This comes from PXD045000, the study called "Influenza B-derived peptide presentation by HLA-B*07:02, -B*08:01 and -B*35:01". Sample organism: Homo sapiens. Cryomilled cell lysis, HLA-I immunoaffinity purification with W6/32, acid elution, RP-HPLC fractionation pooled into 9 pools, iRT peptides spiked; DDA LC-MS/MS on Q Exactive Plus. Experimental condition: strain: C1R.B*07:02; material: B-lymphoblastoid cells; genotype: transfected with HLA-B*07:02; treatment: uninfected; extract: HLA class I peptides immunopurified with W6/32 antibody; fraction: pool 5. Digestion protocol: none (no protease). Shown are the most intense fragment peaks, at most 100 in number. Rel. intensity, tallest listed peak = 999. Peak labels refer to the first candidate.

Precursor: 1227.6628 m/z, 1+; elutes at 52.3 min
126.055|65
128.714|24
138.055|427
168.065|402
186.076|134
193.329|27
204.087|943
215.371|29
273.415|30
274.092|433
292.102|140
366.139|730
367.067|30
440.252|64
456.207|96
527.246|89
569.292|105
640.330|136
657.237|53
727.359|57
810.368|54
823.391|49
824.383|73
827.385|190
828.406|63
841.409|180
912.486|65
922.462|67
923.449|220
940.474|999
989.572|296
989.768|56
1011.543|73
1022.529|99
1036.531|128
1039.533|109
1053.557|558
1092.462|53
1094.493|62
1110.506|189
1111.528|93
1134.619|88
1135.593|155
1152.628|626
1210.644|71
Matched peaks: 440.252 = b5+ | 569.292 = b6+ | 640.330 = b7+ | 727.359 = b8+ | 841.409 = b9+ | 940.474 = b10+ | 1053.557 = b11+ | 1152.628 = b12+ | 823.391 = b9-H2O+ | 824.383 = b9-NH3+ | 922.462 = b10-H2O+ | 923.449 = b10-NH3+ | 1036.531 = b11-NH3+ | 1134.619 = b12-H2O+ | 1135.593 = b12-NH3+ | 1210.644 = p-NH3+ | 456.207 = internal PTGAE | 527.246 = internal PTGAEA
What it could be:
1. IPTGAEASNVLVG (prob. 0.99)
Chemical formula: C53H90N14O19
Theoretical neutral mass: 1226.6507 Da
Mass error: +4.0 ppm
Explained intensity: 44%
Backbone bonds with an ion: 8 of 12
Neutral mass: 1226.656 Da